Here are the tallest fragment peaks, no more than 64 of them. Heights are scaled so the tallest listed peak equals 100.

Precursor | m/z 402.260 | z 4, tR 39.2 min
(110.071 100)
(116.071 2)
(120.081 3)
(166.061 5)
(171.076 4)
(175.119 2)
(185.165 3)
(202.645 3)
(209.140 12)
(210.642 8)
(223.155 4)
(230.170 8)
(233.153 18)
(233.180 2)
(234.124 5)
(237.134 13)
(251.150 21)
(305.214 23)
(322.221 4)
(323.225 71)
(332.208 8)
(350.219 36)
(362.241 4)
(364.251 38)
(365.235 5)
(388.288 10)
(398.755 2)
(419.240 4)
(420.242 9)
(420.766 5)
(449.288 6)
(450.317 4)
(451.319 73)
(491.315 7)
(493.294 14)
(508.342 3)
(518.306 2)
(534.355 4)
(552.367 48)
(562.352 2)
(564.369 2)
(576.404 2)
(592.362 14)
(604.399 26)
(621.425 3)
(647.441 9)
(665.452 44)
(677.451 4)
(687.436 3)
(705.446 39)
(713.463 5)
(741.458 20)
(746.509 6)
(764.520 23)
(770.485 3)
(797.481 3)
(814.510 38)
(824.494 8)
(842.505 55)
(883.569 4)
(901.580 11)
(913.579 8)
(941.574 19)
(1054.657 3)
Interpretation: (+304.21)-TSVLHVLTK(+304.21)
ID confidence: confident, 99%
PTMs: a TMTpro tag on the N-terminus and a TMTpro tag on K9
Elemental formula: C61[13C]14H130N14[15N]4O19
Monoisotopic mass: 1605.0111 Da
Backbone bonds with an ion: 7 of 8
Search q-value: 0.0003
Source protein: Pyruvate dehydrogenase phosphatase regulatory subunit, mitochondrial (Pdpr, A0A8I5ZQQ3)
Location: 259-267
Residues the ladder does not order: T1-S2
Matched peaks: 451.319 is y1, 552.367 is y2, 665.452 is y3, 764.520 is y4, 901.580 is y5, 493.294 is b2, 592.362 is b3, 705.446 is b4, 842.505 is b5, 941.574 is b6, 1054.657 is b7, 534.355 is y2-H2O, 647.441 is y3-H2O, 746.509 is y4-H2O, 883.569 is y5-H2O, 687.436 is b4-H2O, 824.494 is b5-H2O, 564.369 is a3, 677.451 is a4, 814.510 is a5, 913.579 is a6, 209.140 is internal HV-CO, 223.155 is internal LH-CO, 237.134 is internal HV, 251.150 is internal LH, 350.219 is internal VLH, 449.288 is internal VLHV, 110.071 is Imm-H, 305.214 is whole tag

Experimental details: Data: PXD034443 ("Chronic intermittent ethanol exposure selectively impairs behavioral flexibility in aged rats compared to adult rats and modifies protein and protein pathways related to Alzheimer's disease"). Organism: Rattus norvegicus. Recorded for this sample: material: hippocampus; time: young adult (8 weeks old at start); tmt mix: ethanol gavage and water gavage rats; fraction: 19. Digested with trypsin. MS used: Q Exactive HF.